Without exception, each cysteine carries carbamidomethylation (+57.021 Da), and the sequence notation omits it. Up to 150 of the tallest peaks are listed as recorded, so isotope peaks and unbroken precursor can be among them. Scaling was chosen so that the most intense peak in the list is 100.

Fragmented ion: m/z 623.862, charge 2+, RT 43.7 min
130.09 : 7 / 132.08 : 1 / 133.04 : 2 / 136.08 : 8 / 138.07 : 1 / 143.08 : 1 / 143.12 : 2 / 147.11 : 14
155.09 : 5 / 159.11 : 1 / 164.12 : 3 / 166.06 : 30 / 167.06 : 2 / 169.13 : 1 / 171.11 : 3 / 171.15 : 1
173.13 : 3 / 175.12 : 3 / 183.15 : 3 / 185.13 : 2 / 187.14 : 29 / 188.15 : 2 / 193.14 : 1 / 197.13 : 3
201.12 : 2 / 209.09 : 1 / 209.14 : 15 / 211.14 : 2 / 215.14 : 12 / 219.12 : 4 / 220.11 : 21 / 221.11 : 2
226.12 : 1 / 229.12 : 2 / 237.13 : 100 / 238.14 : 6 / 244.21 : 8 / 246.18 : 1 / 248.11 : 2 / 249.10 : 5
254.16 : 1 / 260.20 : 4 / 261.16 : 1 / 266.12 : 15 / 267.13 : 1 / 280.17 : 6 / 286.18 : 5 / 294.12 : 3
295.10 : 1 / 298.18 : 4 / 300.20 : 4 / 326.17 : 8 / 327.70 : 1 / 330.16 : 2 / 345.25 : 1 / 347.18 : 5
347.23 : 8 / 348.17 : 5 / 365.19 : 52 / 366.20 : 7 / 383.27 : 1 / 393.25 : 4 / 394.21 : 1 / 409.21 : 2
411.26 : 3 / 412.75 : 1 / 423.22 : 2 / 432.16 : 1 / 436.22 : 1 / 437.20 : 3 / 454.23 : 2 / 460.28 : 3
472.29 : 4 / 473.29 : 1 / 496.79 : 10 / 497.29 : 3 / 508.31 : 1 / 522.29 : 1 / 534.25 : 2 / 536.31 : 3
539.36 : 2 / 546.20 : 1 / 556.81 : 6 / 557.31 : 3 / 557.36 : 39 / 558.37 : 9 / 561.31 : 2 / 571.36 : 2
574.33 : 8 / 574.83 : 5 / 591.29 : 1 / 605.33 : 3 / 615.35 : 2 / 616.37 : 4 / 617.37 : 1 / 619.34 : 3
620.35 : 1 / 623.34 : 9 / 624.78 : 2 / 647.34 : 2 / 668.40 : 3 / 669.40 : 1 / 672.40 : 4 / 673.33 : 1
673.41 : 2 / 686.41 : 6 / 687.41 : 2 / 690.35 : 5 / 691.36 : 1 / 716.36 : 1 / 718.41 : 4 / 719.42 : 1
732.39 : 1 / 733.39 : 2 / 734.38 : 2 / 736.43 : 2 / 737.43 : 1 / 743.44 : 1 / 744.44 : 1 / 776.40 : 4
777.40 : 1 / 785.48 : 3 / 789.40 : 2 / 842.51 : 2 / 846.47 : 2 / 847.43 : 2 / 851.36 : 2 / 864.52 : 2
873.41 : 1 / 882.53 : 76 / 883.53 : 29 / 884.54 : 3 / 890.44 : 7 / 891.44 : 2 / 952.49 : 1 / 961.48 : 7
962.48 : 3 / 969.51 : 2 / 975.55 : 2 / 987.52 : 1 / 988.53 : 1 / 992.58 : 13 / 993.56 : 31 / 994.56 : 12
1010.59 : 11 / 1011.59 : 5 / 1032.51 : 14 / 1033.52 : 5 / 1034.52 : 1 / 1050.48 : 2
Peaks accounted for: 147.11 -> y1 +K, 260.20 -> y2 +I, 347.23 -> y3 +S, 557.36 -> y5 +PL, 686.41 -> y6 +E, 785.48 -> y7 +V, 882.53 -> y8 +P, 1010.59 -> y9 +Q, 574.33 -> y10(2+) +H, 237.13 -> b2 +VH, 365.19 -> b3 +Q, 561.31 -> b5 +PV, 690.35 -> b6 +E, 394.21 -> b7(2+) +P, 987.52 -> b9 +LS, 130.09 -> y1-17, 539.36 -> y5-18, 668.40 -> y6-18, 864.52 -> y8-18, 992.58 -> y9-18, 993.56 -> y9-17, 496.79 -> y9-18(2+), 219.12 -> b2-18, 347.18 -> b3-18, 348.17 -> b3-17, 673.33 -> b6-17, 209.14 -> a2, 615.35 -> precursor-17(2+), 169.13 -> int(PV-28), 173.13 -> int(LS-28), 183.15 -> int(PL-28), 197.13 -> int(PV), 201.12 -> int(LS), 211.14 -> int(PL), 226.12 -> int(QP), 229.12 -> int(VE), 266.12 -> int(HQ), 280.17 -> int(PLS-18), 298.18 -> int(PLS), 326.17 -> int(PVE), 411.26 -> int(PLSI), 423.22 -> int(PVEP), 454.23 -> int(QPVE), 536.31 -> int(PVEPL), 623.34 -> int(PVEPLS), 238.14 -> b2+i, 267.13 -> int(HQ)+i, 366.20 -> b3+i, 497.29 -> y9-18(2+)+i, 558.37 -> y5+i, 574.83 -> y10(2+)+i, 669.40 -> y6-18+i, 687.41 -> y6+i, 691.36 -> b6+i, 883.53 -> y8+i, 884.54 -> y8+2i, 988.53 -> b9+i, 994.56 -> y9-17+i, 1011.59 -> y9+i
Call: VHQPVEPLSIK
Reliability: confident
Calculated monoisotopic mass: 1245.7081 Da | Explained intensity: 66% | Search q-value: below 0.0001 | Organism: Entamoeba histolytica
Probably co-isolated: TLAANCGVDVVK, charge 2, m/z 623.83; its peaks: 215.14 -> b2, 246.18 -> y2, 286.18 -> b3, 345.25 -> y3, 460.28 -> y4, 616.37 -> y6, 776.40 -> y7, 890.44 -> y8, 961.48 -> y9, 1032.51 -> y10

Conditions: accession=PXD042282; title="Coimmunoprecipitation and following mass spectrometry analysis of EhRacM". Taxonomy: Entamoeba histolytica HM-1:IMSS. Experimental condition: strain: HM-1:IMSS; material: trophozoites; genotype: HA-EhRacM overexpression; treatment: DSP crosslinking; medium: BIS medium; extract: anti-HA co-immunoprecipitation eluate. Digestion of the proteins employed trypsin. Instrument for these spectra: Orbitrap Fusion Lumos.